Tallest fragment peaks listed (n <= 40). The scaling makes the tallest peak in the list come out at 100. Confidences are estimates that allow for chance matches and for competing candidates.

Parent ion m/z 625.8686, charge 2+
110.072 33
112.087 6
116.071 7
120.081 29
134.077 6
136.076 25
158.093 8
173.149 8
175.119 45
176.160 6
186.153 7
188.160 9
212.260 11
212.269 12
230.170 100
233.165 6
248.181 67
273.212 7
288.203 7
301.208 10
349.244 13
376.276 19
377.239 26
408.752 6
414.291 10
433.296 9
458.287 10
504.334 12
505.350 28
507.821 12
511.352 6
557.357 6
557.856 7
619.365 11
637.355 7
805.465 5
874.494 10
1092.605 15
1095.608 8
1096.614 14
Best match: [TMT6plex]-FLEVSSLAR
Chance of being right: 0.99
Molecular formula: C54[13C]4H96N13[15N]O16
Error: -0.5 ppm
Matched intensity: 40%
Measured neutral mass: 1249.723 Da
Order not shown by the fragments: L2-E3, V4-S5, S6-A8
Annotated peaks:
175.119  y1
874.494  y8
377.239  b1
619.365  b3
805.465  b5
158.093  y1-17
349.244  a1
112.087  imm R-17
120.081  imm F
230.170  tag ion

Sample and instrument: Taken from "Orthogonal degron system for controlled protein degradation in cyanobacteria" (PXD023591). Species sampled: Synechococcus elongatus PCC 7942 = FACHB-805. Sample conditions: strain: PCC 7942; method: TMT labelling, nanoLC-MS/MS Q Exactive HF-X, HCD DDA; mixed conditions: uninduced, 2 h induced, 4 h induced degron system (3 replicates each). Digest: trypsin.